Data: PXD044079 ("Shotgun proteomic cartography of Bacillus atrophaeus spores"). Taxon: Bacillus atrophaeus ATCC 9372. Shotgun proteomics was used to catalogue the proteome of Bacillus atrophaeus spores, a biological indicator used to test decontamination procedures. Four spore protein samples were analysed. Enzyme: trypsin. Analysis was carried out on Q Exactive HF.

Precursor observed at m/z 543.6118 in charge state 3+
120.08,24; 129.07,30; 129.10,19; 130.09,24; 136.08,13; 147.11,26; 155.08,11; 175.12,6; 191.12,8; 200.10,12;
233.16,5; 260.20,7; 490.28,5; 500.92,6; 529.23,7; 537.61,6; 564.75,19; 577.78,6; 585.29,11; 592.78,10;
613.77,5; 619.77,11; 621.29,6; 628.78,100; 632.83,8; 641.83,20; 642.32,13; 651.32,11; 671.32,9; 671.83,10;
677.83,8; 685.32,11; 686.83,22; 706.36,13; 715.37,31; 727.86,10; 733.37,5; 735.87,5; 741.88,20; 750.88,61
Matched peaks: 120.08 Imm-F | 129.07 b2 | 129.10 y1-H2O | 130.09 y1-NH3 | 147.11 y1 | 200.10 b3 | 260.20 y2 | 500.92 y14^3 | 537.61 prec-H2O^3 | 585.29 y11^2 | 632.83 y12-H2O^2 | 641.83 y12^2 | 706.36 y13-H2O^2 | 715.37 y13^2 | 741.88 y14-H2O^2 | 750.88 y14^2
Candidates: {"GAAFISVVSSSPDLLK plus a calcium ion in place of two protons (+37.947 Da), site not determined": "40%", "something unlisted": "60%"}
Observed mass: 1627.814 Da